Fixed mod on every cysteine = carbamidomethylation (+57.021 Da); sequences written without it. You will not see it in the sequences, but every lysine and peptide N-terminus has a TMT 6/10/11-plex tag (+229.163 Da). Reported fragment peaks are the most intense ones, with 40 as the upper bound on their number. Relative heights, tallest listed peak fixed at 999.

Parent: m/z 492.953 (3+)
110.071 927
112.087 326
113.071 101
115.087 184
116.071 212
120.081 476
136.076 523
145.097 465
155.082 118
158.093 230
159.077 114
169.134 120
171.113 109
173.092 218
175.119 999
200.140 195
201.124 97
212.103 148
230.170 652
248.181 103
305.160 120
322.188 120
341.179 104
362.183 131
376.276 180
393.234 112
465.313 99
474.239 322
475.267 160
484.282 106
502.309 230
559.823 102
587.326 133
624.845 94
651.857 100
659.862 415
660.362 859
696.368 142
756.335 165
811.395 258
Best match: EDITEQKR
Confidence: 85%
Elemental formula: C57[13C]8H111N15[15N]2O21
Bond coverage: 4 of 7
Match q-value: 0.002
Order not shown by the fragments: T4-K7
Ion assignments: [(175.12, "y1"), (502.31, "y6^2"), (559.82, "y7^2"), (474.24, "b2"), (587.33, "b3"), (158.09, "y1-NH3"), (112.09, "immonium R-NH3"), (230.17, "cleaved tag")]

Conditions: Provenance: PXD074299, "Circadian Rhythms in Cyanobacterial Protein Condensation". This sample is of Synechococcus elongatus PCC 7942 = FACHB-805 origin. Sample conditions: strain: PCC 7942; time: dawn; extract: soluble supernatant fraction. The digest was prepared with trypsin. Run on Orbitrap Fusion Lumos, fragmented with HCD.